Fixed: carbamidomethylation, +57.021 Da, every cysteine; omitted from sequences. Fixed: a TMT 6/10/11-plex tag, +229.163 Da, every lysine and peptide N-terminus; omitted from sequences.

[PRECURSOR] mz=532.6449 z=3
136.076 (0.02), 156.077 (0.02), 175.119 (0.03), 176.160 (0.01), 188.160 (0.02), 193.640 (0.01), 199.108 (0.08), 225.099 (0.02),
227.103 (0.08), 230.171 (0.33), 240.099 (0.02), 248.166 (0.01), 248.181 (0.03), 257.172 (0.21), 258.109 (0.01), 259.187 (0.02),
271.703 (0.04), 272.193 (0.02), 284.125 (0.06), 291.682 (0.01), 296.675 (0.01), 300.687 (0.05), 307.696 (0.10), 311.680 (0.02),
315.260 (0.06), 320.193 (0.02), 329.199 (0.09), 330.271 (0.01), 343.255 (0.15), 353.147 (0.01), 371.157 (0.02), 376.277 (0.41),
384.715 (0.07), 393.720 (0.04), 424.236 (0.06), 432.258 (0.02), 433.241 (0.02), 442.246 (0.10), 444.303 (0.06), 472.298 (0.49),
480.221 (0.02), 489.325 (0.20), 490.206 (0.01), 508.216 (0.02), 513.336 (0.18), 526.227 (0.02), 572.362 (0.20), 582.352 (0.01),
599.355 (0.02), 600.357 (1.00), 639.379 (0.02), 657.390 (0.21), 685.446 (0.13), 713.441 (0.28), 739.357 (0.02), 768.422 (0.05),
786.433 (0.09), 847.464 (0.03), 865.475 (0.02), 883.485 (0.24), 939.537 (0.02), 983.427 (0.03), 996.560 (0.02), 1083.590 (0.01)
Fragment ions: 376.277 y1, 513.336 y2, 257.172 y2²⁺, 300.687 y3²⁺, 657.390 y4, 329.199 y4²⁺, 786.433 y5, 393.720 y5²⁺, 883.485 y6, 442.246 y6²⁺, 343.255 b1, 472.298 b2, 600.357 b3, 713.441 b4, 939.537 b6, 996.560 b7, 1083.590 b8, 291.682 y3-H2O²⁺, 639.379 y4-H2O, 320.193 y4-H2O²⁺, 768.422 y5-H2O, 384.715 y5-H2O²⁺, 865.475 y6-H2O, 433.241 y6-H2O²⁺, 315.260 a1, 444.303 a2, 572.362 a3, 685.446 a4, 199.108 PE-CO internal, 225.099 SH internal, 227.103 PE internal, 240.099 EQ-H2O internal, 258.109 EQ internal, 284.125 PEG internal, 371.157 PEGS internal, 508.216 PEGSH internal, 230.171 intact tag
Peptide call: LEQIPEGSHK
Confidence: 99%
Chemical formula: C65[13C]8H120N16[15N]2O21
Calculated mass: 1594.9085 Da
Mass error: +2.8 ppm
Intensity explained: 85%
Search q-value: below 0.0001
Measured neutral mass: 1594.913 Da
Stretches of unproven order: none

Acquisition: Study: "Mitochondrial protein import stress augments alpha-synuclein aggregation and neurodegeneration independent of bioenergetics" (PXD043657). Origin (species): Mus musculus. Mouse model of Parkinson disease expressing A53T alpha-synuclein was compared with the same model carrying a mild mitochondrial protein import clogger (Ant1 mutant). Detergent-insoluble fractions of spinal cord were analysed by TMT proteomics to find co-aggregating mitochondrial proteins. Peptides were produced with trypsin as the protease. The measurements were made on Orbitrap Fusion Lumos.